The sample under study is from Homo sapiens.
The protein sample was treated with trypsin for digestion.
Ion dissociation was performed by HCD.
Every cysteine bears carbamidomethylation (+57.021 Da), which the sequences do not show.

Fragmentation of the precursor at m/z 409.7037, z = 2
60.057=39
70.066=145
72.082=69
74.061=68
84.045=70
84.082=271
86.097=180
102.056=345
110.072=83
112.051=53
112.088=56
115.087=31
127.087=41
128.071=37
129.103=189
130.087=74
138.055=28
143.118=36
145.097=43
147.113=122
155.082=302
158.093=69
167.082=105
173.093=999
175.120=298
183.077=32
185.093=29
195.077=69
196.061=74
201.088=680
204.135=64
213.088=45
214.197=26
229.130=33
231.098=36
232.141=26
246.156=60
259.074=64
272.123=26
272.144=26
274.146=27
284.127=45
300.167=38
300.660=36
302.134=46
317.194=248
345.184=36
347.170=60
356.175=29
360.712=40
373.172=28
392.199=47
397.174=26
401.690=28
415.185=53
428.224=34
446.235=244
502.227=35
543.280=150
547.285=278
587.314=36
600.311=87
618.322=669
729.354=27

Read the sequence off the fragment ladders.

Precursor record: m/z 409.7037 | charge 2+ | neutral mass 817.393 Da.

Start at 19.018 (water plus a proton) and follow the y series from the C-terminus:
y1 175.120: +156.102 = R
y2 246.156: +71.036 = A
y3 317.194: +71.038 = A
y4 446.235: +129.041 = E
y5 547.285: +101.050 = T
y6 618.322: +71.037 = A
Gap between the last y ion and the whole peptide (MH+): 200.08 = maybe A + E; order not shown

b series read N-terminus first; origin at a proton (1.007):
b2 201.088: +200.081 = maybe A + E; order not shown
b3 272.123: +71.035 = A
b4 373.172: +101.049 = T

Combined: (200.081 Da)ATEAAR. These steps give only the mass of each gap.

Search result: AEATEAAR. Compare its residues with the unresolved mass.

200.081 Da is AE, whose residues add up to 200.080.
Whole peptide: calculated 817.393 Da, measured 817.393.

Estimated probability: 0.99
Matched peaks: {"173.09": "a2", "201.09": "b2", "618.32": "y6", "102.06": "immonium E", "175.12": "y1", "547.29": "y5", "317.19": "y3", "446.24": "y4", "600.31": "y6-H2O", "84.05": "immonium E-H2O", "158.09": "y1-NH3", "74.06": "immonium T", "246.16": "y2", "112.09": "immonium R-NH3", "302.13": "int EAT", "213.09": "int TE-H2O", "284.13": "int EAT-H2O", "300.17": "y3-NH3", "231.10": "int TE", "300.66": "y6-H2O^2+", "428.22": "y4-H2O", "229.13": "y2-NH3", "183.08": "b2-H2O", "373.17": "b4", "729.35": "y7-H2O", "274.15": "y5^2+", "272.12": "b3"}